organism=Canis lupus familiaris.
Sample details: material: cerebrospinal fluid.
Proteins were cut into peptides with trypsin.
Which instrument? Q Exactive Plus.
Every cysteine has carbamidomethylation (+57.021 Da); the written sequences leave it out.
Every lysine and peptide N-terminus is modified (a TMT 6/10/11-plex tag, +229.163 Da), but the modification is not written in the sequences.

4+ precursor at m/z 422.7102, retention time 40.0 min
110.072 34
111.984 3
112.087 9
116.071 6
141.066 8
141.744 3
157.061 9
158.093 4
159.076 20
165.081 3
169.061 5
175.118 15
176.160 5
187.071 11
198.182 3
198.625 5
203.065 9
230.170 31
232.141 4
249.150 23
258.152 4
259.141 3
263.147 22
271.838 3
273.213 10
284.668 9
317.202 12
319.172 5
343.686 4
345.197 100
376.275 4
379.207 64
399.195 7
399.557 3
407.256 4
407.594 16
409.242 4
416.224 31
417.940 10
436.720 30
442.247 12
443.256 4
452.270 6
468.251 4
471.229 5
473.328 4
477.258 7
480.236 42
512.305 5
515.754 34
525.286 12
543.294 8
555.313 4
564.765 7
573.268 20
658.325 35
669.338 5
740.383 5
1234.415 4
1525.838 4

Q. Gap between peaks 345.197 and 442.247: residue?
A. Peak-to-peak difference 97.050; matches proline (P), residue mass 97.053.

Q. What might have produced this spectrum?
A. DPTDASDANRPSGR [0.99]

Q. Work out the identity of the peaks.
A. imm(R-NH3) 112.087; int. AS-H2O 141.066; y(1)-NH3 158.093; int. AS 159.076; y(1) 175.118; int. DA 187.071; int. SD 203.065; whole tag 230.170; y(2) 232.141; a(1) 317.202; y(3) 319.172; y(6)++ 343.686; b(1) 345.197; y(7)++ 379.207; y(4)-NH3 399.195; y(4) 416.224; y(8)++ 436.720; b(2) 442.247; y(9)-H2O++ 471.229; y(9)++ 480.236; y(10)++ 515.754; b(3)-H2O 525.286; b(3) 543.294; y(11)++ 573.268; b(4) 658.325; y(6)-NH3 669.338; y(7)-NH3 740.383

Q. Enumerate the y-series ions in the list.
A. y1, y2, y3, y4, y6, y7, y8, y9, y10 and y11.

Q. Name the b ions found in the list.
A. b1, b2, b3 and b4.